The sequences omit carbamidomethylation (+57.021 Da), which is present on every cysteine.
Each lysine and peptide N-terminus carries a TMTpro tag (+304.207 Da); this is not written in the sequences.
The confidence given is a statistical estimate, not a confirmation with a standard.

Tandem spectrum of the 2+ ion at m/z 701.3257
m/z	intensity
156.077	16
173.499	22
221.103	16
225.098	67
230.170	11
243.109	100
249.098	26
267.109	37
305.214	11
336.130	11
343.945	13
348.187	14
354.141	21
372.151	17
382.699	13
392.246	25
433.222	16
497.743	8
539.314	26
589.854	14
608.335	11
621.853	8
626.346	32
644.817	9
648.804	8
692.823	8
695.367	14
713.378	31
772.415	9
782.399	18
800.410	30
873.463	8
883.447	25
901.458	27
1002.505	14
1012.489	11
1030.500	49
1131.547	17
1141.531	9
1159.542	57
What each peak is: y2+ +HS (243.109), y3+ +E (372.151), b1+ +S (392.246), b2+ +F (539.314), b3+ +S (626.346), b4+ +S (713.378), b5+ +S (800.410), b6+ +T (901.458), b7+ +E (1030.500), b8+ +E (1159.542), b9++ +H (648.804), y2-H2O+ (225.098), y3-H2O+ (354.141), b3-H2O+ (608.335), b4-H2O+ (695.367), b5-H2O+ (782.399), b6-H2O+ (883.447), b7-H2O+ (1012.489), b8-H2O+ (1141.531), a5+ (772.415), a6+ (873.463), a7+ (1002.505), a8+ (1131.547), internal EH-H2O (249.098), internal EH (267.109), whole tag (305.214)
Call: SFSSSTEEHS - very strong
Mods: only the fixed ones
Chemical formula: C52[13C]7H89N13[15N]2O24
Mass error: -0.9 ppm
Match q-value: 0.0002
Protein match: Small glutamine-rich tetratricopeptide repeat-containing protein beta (Sgtb, Q80W98)
Organism: Rattus norvegicus
Neutral mass: 1400.637 Da
Residues the ladder does not order: none

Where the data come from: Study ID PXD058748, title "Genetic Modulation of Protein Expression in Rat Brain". organism=Rattus norvegicus. Sample details: material: whole brain. Digestion: trypsin. Which instrument and fragmentation? Orbitrap Fusion and HCD.